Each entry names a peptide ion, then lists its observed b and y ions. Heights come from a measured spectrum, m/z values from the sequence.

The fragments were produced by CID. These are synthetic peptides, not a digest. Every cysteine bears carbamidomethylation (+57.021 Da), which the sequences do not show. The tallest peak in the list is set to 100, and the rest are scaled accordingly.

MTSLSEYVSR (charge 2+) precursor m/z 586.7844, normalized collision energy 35
- mass=175.12, height=5 = y(1)
- mass=233.10, height=28 = b(2)
- mass=262.15, height=23 = y(2)
- mass=320.13, height=5 = b(3)
- mass=327.17, height=1 = y(5)^2
- mass=361.22, height=18 = y(3)
- mass=370.68, height=3 = y(6)^2
- mass=427.22, height=2 = y(7)^2
- mass=433.21, height=10 = b(4)
- mass=470.74, height=9 = y(8)^2
- mass=520.24, height=8 = b(5)
- mass=521.26, height=12 = y(9)^2
- mass=524.28, height=33 = y(4)
- mass=649.29, height=7 = b(6)
- mass=653.33, height=34 = y(5)
- mass=740.36, height=100 = y(6)
- mass=812.35, height=4 = b(7)
- mass=853.44, height=18 = y(7)
- mass=911.42, height=7 = b(8)
- mass=940.47, height=92 = y(8)
- mass=998.45, height=4 = b(9)
- mass=1041.52, height=14 = y(9)

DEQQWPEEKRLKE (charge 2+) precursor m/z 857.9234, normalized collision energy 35
- mass=373.14, height=6 = b(3)
- mass=389.24, height=1 = y(3)
- mass=466.26, height=1 = y(7)^2
- mass=501.19, height=11 = b(4)
- mass=514.79, height=3 = y(8)^2
- mass=545.34, height=9 = y(4)
- mass=607.83, height=2 = y(9)^2
- mass=663.81, height=7 = b(10)^2
- mass=671.86, height=4 = y(10)^2
- mass=673.44, height=20 = y(5)
- mass=687.27, height=20 = b(5)
- mass=720.35, height=3 = b(11)^2
- mass=735.89, height=17 = y(11)^2
- mass=784.33, height=76 = b(6)
- mass=800.41, height=57 = y(12)^2
- mass=802.48, height=12 = y(6)
- mass=913.37, height=3 = b(7)
- mass=931.52, height=4 = y(7)
- mass=1028.57, height=100 = y(8)
- mass=1042.41, height=3 = b(8)
- mass=1214.65, height=23 = y(9)
- mass=1326.61, height=4 = b(10)
- mass=1342.71, height=3 = y(10)
- mass=1439.69, height=2 = b(11)

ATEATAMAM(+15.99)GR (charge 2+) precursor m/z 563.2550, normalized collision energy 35
- mass=173.09, height=5 = b(2)
- mass=175.12, height=5 = y(1)
- mass=232.14, height=11 = y(2)
- mass=291.13, height=4 = y(5)^2
- mass=302.13, height=8 = b(3)
- mass=326.65, height=1 = y(6)^2
- mass=373.17, height=16 = b(4)
- mass=377.17, height=6 = y(7)^2
- mass=379.18, height=23 = y(3)
- mass=412.69, height=3 = y(8)^2
- mass=450.21, height=65 = y(4)
- mass=474.22, height=20 = b(5)
- mass=477.21, height=31 = y(9)^2
- mass=527.74, height=74 = y(10)^2
- mass=545.26, height=100 = b(6)
- mass=581.25, height=75 = y(5)
- mass=652.29, height=60 = y(6)
- mass=676.30, height=31 = b(7)
- mass=747.33, height=14 = b(8)
- mass=753.34, height=62 = y(7)
- mass=824.38, height=26 = y(8)
- mass=894.37, height=13 = b(9)
- mass=951.39, height=3 = b(10)
- mass=953.42, height=9 = y(9)

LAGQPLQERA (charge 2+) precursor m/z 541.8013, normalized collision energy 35
- mass=185.13, height=10 = b(2)
- mass=242.15, height=2 = b(3)
- mass=246.16, height=2 = y(2)
- mass=357.20, height=12 = y(6)^2
- mass=370.21, height=23 = b(4)
- mass=375.20, height=5 = y(3)
- mass=421.23, height=2 = y(7)^2
- mass=449.74, height=9 = y(8)^2
- mass=467.26, height=3 = b(5)
- mass=485.26, height=6 = y(9)^2
- mass=497.28, height=18 = b(9)^2
- mass=503.26, height=11 = y(4)
- mass=580.35, height=3 = b(6)
- mass=616.34, height=3 = y(5)
- mass=708.40, height=3 = b(7)
- mass=713.39, height=100 = y(6)
- mass=837.45, height=2 = b(8)
- mass=841.45, height=2 = y(7)
- mass=898.47, height=14 = y(8)
- mass=969.51, height=2 = y(9)

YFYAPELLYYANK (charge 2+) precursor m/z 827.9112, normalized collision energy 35
- mass=261.16, height=1 = y(2)
- mass=311.14, height=16 = b(2)
- mass=332.19, height=2 = y(3)
- mass=474.20, height=27 = b(3)
- mass=495.26, height=8 = y(4)
- mass=545.24, height=19 = b(4)
- mass=555.80, height=9 = y(9)^2
- mass=591.31, height=2 = y(10)^2
- mass=642.29, height=3 = b(5)
- mass=658.32, height=24 = y(5)
- mass=672.85, height=11 = y(11)^2
- mass=746.38, height=6 = y(12)^2
- mass=771.33, height=15 = b(6)
- mass=884.42, height=8 = b(7)
- mass=997.50, height=11 = b(8)
- mass=1013.53, height=3 = y(8)
- mass=1110.58, height=100 = y(9)
- mass=1160.57, height=8 = b(9)
- mass=1181.62, height=24 = y(10)
- mass=1323.63, height=3 = b(10)
- mass=1344.68, height=27 = y(11)
- mass=1394.67, height=2 = b(11)
- mass=1508.71, height=1 = b(12)

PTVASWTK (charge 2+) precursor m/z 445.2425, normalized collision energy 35
- mass=147.11, height=3 = y(1)
- mass=199.11, height=22 = b(2)
- mass=248.16, height=3 = y(2)
- mass=298.18, height=5 = b(3)
- mass=369.21, height=5 = b(4)
- mass=396.72, height=2 = y(7)^2
- mass=434.24, height=4 = y(3)
- mass=521.27, height=16 = y(4)
- mass=592.31, height=46 = y(5)
- mass=691.38, height=100 = y(6)
- mass=743.37, height=2 = b(7)
- mass=792.43, height=34 = y(7)